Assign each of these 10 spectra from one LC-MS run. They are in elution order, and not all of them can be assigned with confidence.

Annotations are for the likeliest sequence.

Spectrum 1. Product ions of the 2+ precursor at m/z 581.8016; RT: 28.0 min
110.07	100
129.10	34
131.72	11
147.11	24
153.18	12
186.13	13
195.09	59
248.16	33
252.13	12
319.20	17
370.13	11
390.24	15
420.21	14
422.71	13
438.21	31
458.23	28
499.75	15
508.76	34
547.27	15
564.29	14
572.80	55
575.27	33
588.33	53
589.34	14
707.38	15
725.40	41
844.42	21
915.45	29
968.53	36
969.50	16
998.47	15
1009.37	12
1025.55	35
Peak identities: y1+ = 147.11; y2+ = 248.16; y3+ = 319.20; y4+ = 390.24; y6+ = 588.33; y7+ = 725.40; y9+ = 968.53; y10+ = 1025.55; b2+ = 195.09; b4+ = 438.21; b5+ = 575.27; b8+ = 844.42; b8++ = 422.71; b9+ = 915.45; b9++ = 458.23; b10++ = 508.76; y1-H2O+ = 129.10; b4-H2O+ = 420.21; b10-H2O++ = 499.75; p-H2O++ = 572.80; internal GK = 186.13; immonium H = 110.07
ID: HGKDHPTAATK
Probability correct: 0.99
Close rivals: n/a
Mods: none
Chemical formula: C49H79N17O16
Theoretical neutral mass: 1161.5891 Da
Precursor mass error: -0.4 ppm
Bonds covered: 8 of 10
Residues the ladder does not order: K3-D4, P6-T7

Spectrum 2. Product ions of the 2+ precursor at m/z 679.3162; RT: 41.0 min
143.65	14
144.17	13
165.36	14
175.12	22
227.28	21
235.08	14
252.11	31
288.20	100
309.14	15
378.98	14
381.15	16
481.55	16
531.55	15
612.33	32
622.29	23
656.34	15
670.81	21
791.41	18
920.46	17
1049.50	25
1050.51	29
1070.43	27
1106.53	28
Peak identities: y1+ = 175.12; y2+ = 288.20; y6+ = 791.41; y7+ = 920.46; y8+ = 1106.53; y9++ = 622.29; b2+ = 252.11; b8+ = 1070.43; b2-NH3+ = 235.08; p-NH3++ = 670.81
ID: NHE[+57.0215]EEMKDLR
Probability correct: 0.45
Close rivals: NHEE[+57.0215]EMKDLR - 0.15; NH[+57.0215]EEEMKDLR - 0.05

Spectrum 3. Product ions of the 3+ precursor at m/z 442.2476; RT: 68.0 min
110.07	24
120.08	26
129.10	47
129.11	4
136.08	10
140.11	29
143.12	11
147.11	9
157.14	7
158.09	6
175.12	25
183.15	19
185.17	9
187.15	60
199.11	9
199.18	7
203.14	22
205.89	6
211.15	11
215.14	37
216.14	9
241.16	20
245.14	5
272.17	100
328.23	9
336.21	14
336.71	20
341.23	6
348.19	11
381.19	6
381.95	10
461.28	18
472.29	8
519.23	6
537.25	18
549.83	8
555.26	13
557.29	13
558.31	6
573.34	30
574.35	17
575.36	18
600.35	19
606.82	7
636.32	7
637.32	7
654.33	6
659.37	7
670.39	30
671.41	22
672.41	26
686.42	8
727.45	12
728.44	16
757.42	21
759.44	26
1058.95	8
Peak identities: y1+ = 147.11; y3+ = 348.19; y4+ = 461.28; y5+ = 574.35; y6+ = 671.41; y6++ = 336.21; b3+ = 381.19; b5+ = 555.26; b6+ = 654.33; y1-H2O+ = 129.10; y2-H2O+ = 216.14; b5-H2O+ = 537.25; b6-H2O+ = 636.32; immonium H = 110.07
ID: SVH[+57.0215]SSVPLLNSK
Probability correct: 0.40
Close rivals: [+57.0215]-SVHSSVPLLNSK - 0.30

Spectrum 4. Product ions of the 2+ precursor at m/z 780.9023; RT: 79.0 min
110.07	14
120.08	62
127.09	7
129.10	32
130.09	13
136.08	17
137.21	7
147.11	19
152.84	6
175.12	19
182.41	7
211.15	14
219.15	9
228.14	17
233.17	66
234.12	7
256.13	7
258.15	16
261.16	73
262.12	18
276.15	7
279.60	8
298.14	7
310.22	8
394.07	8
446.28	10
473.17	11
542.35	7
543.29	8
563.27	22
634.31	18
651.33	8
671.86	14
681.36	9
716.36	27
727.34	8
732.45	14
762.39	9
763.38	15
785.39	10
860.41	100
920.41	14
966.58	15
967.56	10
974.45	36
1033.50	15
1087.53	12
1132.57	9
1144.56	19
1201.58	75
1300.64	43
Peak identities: y1+ = 147.11; y2+ = 276.15; y4+ = 563.27; y5+ = 634.31; y7+ = 860.41; y8+ = 974.45; y9+ = 1087.53; y10+ = 1144.56; y11+ = 1201.58; y12+ = 1300.64; b2+ = 261.16; y1-H2O+ = 129.10; y1-NH3+ = 130.09; y2-H2O+ = 258.15; a2+ = 233.17; internal LN = 228.14; internal PEA = 298.14; immonium F = 120.08
ID: IFVGGLNPEATE[+57.0215]EK
Probability correct: 0.70
Close rivals: n/a

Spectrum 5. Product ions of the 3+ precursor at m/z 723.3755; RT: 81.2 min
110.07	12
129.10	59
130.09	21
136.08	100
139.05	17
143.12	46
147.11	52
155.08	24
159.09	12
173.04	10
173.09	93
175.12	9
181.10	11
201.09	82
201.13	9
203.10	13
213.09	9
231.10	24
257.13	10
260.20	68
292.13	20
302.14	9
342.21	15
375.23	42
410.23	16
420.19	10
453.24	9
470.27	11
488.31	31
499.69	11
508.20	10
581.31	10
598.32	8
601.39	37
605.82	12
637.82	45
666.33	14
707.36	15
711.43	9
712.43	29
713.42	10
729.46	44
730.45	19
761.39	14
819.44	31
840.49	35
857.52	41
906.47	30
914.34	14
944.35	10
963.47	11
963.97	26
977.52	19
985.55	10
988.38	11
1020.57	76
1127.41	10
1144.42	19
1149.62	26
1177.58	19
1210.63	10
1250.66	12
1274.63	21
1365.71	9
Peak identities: y1+ = 175.12; y7+ = 819.44; y7++ = 410.23; y8+ = 906.47; y9+ = 977.52; y17++ = 963.97; b12-H2O++ = 666.33
ID: KIDSQ[+0.9840]RDFTVASPAEFVTR
Probability correct: 0.60
Close rivals: KIDSQRDFTVASPAEFVTR isolated at M+1 - 0.10

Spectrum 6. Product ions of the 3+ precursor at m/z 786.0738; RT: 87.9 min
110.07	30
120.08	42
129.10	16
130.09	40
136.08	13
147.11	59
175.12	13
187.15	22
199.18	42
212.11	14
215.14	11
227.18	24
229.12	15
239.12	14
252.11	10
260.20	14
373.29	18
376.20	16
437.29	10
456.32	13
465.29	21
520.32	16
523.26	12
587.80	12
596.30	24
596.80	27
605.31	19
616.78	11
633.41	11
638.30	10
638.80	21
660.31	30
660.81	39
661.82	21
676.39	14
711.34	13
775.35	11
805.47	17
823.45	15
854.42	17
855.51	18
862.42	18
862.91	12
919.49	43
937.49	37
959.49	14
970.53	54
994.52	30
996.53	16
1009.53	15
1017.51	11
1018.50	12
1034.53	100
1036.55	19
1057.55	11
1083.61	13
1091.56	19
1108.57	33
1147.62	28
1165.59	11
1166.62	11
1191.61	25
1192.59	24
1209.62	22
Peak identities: y1+ = 147.11; y2+ = 260.20; y3+ = 373.29; y3++ = 187.15; y4+ = 520.32; y5+ = 633.41; y6+ = 805.47; y7+ = 919.49; y8+ = 1034.53; y9+ = 1147.62; b2+ = 227.18; b4+ = 465.29; b6+ = 676.39; b7+ = 823.45; b8+ = 937.49; b9+ = 994.52; b10+ = 1108.57; b11+ = 1209.62; b11++ = 605.31; b15++ = 862.42; y1-H2O+ = 129.10; y1-NH3+ = 130.09; y4-CH4SO+ = 456.32; y8-CH4SO+ = 970.53; y8-NH3+ = 1017.51; y9-CH4SO+ = 1083.61; b10-NH3+ = 1091.56; b11-H2O+ = 1191.61; b11-NH3+ = 1192.59; b11-H2O++ = 596.30; b11-NH3++ = 596.80; a2+ = 199.18; a4+ = 437.29; internal PN = 212.11; internal IT = 215.14; internal LD = 229.12; internal TH = 239.12; immonium H = 110.07; immonium F = 120.08
ID: IITHPNFNGNTLDND[+57.0215]IM[+15.9949]LIK
Probability correct: 0.75
Close rivals: n/a

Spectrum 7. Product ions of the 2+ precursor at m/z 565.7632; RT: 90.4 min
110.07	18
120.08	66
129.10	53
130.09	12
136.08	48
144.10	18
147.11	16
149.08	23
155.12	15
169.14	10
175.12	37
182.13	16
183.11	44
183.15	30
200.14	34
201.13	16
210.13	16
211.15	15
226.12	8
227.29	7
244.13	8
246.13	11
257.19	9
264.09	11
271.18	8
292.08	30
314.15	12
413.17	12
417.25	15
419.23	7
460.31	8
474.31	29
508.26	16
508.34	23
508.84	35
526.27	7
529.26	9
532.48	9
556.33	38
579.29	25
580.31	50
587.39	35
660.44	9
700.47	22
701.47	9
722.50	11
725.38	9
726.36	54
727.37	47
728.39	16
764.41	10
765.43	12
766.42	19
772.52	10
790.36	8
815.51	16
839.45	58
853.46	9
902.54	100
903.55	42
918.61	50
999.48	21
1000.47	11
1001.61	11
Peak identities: y1+ = 175.12; y4+ = 508.26; y5+ = 579.29; y6+ = 726.36; y7+ = 839.45; y8+ = 999.48; b2+ = 292.08; a2+ = 264.09; immonium F = 120.08
ID: MC[+57.0215]LFAGFQ[+0.9840]R
Probability correct: 0.95
Close rivals: n/a
Mods: carbamidomethylation on C2 and deamidation on Q8
Chemical formula: C50H75N13O13S2
Theoretical neutral mass: 1129.5049 Da
Precursor mass error: +6.2 ppm
Bonds covered: 6 of 8
Residues the ladder does not order: G6-Q8

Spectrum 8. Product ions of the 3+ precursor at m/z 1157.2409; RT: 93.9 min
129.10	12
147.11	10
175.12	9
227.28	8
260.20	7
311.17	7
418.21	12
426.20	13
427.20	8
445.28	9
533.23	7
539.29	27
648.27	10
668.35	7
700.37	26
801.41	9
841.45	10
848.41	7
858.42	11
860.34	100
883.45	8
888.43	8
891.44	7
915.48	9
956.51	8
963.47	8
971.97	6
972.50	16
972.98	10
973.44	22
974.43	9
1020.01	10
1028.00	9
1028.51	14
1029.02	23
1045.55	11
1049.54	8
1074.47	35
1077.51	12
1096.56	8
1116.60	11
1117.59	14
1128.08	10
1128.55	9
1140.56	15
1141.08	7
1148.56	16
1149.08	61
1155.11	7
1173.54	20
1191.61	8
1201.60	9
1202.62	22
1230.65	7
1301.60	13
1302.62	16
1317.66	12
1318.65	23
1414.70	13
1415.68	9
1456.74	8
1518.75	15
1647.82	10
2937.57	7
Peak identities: y1+ = 175.12; y3+ = 418.21; y4+ = 533.23; y5+ = 648.27; y7+ = 860.34; y8+ = 973.44; y9+ = 1074.47; y10+ = 1173.54; y11+ = 1301.60; y12+ = 1414.70; y18++ = 1049.54; b8+ = 841.45; b17++ = 858.42; b19++ = 971.97; b20++ = 1028.51; b22++ = 1149.08; y21-NH3++ = 1148.56; b11-NH3+ = 1140.56; b19-NH3++ = 963.47; b20-NH3++ = 1020.01; internal PNV = 311.17; b20++ isotope = 1029.02
ID: KIN[+0.9840]SSPNVNTTASGVEDLNIIQVTIPDDDNER
Probability correct: 0.45
Close rivals: KINSSPN[+0.9840]VNTTASGVEDLNIIQVTIPDDDNER - 0.40

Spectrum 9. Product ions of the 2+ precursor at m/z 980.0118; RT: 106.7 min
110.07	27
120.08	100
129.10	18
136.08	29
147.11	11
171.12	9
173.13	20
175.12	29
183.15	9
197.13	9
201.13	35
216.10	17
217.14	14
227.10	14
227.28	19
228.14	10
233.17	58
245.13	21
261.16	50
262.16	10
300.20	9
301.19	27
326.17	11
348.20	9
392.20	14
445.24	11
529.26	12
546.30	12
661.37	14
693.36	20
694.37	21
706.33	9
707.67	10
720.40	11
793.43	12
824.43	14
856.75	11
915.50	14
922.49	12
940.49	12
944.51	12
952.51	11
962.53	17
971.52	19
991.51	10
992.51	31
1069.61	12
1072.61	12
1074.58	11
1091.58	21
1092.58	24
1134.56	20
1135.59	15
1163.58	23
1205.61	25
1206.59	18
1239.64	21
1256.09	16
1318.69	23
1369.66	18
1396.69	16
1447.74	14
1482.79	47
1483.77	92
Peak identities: y1+ = 175.12; y5+ = 661.37; y6+ = 824.43; y7+ = 971.52; y8+ = 1134.56; y9+ = 1205.61; y10+ = 1318.69; y11+ = 1447.74; b2+ = 171.12; b10+ = 1135.59; y4-H2O+ = 546.30; internal LAY = 348.20; immonium F = 120.08; immonium Y = 136.08
ID: IGVNQELAYFYPELFR
Probability correct: 0.99
Close rivals: n/a
Mods: none
Chemical formula: C94H135N21O25
Theoretical neutral mass: 1957.9938 Da
Precursor mass error: +7.8 ppm
Bonds covered: 9 of 15
Residues the ladder does not order: I1-G2, V3-Q5, P12-F15

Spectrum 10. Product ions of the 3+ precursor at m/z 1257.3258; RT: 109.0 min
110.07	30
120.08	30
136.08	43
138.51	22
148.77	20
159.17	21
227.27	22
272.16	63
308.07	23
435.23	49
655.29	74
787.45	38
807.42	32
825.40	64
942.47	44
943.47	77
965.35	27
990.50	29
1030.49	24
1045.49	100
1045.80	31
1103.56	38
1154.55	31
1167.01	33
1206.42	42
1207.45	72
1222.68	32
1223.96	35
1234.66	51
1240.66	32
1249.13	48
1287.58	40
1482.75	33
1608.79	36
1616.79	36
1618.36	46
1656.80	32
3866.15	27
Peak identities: y6+ = 655.29; y8+ = 825.40; y10+ = 1045.49; y15+ = 1616.79; y27++ = 1482.75; b3+ = 272.16; b4+ = 435.23; b8-H2O+ = 787.45; immonium H = 110.07; immonium Y = 136.08
ID: SAIYVATVETLAQLHSLNIQSLQ[+0.9840]LEGYGIGAGYC[+57.0215]K isolated at M+1
Probability correct: 0.30
Close rivals: SAIYVATVETLAQLHSLNIQSLQLEGYGIGAGYC[+57.0215]K isolated at M+2 - 0.15; SAIYVATVETLAQLHSLN[+0.9840]IQSLQLEGYGIGAGYC[+57.0215]K isolated at M+1 - 0.10

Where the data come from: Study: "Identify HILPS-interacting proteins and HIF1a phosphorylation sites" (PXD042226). organism=Homo sapiens. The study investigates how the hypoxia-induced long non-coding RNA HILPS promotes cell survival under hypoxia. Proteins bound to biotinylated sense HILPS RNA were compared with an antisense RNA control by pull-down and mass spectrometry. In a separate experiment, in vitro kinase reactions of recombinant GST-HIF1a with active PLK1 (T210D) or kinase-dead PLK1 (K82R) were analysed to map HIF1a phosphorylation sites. The sample: material: RNA pull-down eluate; treatment: bait: biotinylated sense HILPS RNA. Digest: trypsin. Fragmentation by HCD; spectra measured on Q Exactive.